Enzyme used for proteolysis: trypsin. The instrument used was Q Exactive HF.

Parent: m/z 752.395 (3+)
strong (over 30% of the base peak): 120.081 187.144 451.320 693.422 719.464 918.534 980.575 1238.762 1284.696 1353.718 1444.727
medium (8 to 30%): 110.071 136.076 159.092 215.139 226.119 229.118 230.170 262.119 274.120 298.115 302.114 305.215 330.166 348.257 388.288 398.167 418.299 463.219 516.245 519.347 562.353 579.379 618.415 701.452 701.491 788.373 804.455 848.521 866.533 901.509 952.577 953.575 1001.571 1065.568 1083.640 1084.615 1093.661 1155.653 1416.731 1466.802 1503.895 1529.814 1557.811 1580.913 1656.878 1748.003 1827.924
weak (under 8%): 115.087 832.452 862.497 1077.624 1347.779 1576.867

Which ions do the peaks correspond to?
451.320 = y(1) | 579.379 = y(2) | 693.422 = y(3) | 918.534 = y(5) | 1065.568 = y(6) | 215.139 = b(2) | 330.166 = b(3) | 516.245 = b(4) | 562.353 = y(2)-NH3 | 804.455 = y(4)-NH3 | 901.509 = y(5)-NH3 | 1001.571 = y(6)-CH4SO | 1576.867 = y(11)-CH4SO | 187.144 = a(2) | 463.219 = int SFVE | 120.081 = immonium F | 159.092 = immonium W | 305.215 = intact tag

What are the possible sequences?
TIDWVSFVEIM[+15.9949]PQNQK[+304.2071] - 0.99

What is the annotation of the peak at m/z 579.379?
m/z 579.379 is assigned as y(2), that is, the last 2 residues (QK), charge 1+.